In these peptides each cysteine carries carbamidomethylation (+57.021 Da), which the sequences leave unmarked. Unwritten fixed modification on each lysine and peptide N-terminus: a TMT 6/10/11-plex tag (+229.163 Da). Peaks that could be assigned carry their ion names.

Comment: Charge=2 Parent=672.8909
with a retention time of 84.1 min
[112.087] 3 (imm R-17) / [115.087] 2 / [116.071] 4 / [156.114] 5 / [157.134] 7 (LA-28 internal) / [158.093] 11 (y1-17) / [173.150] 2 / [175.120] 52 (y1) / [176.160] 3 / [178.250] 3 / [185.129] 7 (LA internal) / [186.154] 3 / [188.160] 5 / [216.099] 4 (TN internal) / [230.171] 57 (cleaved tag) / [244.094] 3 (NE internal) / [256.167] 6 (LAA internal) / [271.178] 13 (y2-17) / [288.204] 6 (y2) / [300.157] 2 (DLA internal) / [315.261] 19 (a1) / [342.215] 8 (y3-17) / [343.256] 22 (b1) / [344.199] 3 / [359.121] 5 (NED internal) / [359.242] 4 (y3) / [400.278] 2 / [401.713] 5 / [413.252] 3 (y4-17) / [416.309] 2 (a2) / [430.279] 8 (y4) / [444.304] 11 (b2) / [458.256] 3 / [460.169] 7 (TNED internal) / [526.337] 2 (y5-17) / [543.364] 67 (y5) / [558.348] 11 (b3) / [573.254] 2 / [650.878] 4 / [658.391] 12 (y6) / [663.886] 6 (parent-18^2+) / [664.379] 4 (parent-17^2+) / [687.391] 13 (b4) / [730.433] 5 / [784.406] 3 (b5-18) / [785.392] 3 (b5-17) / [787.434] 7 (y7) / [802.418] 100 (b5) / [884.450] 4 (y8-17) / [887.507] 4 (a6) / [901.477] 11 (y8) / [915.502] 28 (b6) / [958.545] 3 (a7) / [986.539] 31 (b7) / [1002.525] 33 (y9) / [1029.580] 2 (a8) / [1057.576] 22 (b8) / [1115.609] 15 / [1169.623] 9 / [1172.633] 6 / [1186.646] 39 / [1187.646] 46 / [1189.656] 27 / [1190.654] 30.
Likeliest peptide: LTNEDLAALR
Conf.: high
Alternative assignments: none
Modifications: only the fixed ones
Monoisotopic mass: 1343.7612 Da
Mass error: +4.5 ppm
Bond coverage: 9 of 9
Protein: Transcriptional regulator, GntR family (Dhaf_0297, B8G0U5)
Protein positions: 101-110
Species: Desulfitobacterium hafniense

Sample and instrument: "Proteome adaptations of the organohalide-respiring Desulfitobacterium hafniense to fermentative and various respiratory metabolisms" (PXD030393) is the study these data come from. Sample source (organism): Desulfitobacterium hafniense DCB-2. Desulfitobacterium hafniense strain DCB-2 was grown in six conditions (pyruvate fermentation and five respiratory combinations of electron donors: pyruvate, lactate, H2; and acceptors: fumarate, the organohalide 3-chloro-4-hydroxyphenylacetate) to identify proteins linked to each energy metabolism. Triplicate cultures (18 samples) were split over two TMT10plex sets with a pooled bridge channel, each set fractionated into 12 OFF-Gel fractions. Sample details: strain: DCB-2; material: cells; extract: OFF-Gel peptide fraction; fraction: 01. Proteins were cut into peptides with trypsin. Mass spectrometer: Orbitrap Fusion Lumos. Fragmentation method: HCD.